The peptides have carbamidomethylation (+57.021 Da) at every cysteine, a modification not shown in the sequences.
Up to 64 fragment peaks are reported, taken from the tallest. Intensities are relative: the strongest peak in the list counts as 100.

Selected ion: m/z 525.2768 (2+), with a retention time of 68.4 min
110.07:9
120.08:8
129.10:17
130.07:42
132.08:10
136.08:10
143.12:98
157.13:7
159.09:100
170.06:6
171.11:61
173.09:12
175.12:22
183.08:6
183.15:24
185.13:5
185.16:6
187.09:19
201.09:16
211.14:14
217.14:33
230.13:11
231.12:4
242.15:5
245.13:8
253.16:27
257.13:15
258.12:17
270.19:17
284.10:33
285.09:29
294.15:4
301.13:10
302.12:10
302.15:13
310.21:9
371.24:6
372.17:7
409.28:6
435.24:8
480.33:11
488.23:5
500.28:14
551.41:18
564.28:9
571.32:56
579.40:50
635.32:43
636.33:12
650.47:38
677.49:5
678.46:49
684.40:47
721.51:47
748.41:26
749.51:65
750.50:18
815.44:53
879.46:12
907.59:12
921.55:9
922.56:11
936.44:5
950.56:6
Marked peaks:
175.12 → y1
435.24 → y3
564.28 → y4
635.32 → y5
748.41 → y6
879.46 → y7
171.11 → b2
302.15 → b3
371.24 → y3-CH4SO
500.28 → y4-CH4SO
571.32 → y5-CH4SO
684.40 → y6-CH4SO
815.44 → y7-CH4SO
143.12 → a2
Candidate: AVMLAELM(ox)R [99%]
Modified residues: oxidation on M8
Elemental formula: C44H80N12O13S2
Monoisotopic mass: 1048.5409 Da
Explained intensity: 34%
Bond coverage: 6 of 8
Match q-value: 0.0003
From protein: UDP-N-acetylmuramate--L-alanine ligase (murC, Q1LIM7)
Position in protein: 95-103
Measured neutral mass: 1048.539 Da
Residues whose order the peaks leave open: A1-V2, L7-M8

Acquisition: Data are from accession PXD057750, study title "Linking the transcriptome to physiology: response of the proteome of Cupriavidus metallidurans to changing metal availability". The sample was sourced from Cupriavidus metallidurans CH34. Recorded for this sample: medium: Tris-buffered mineral salt medium with sodium gluconate. For digestion, trypsin was used. Fragmentation by HCD; spectra measured on Orbitrap Exploris 480.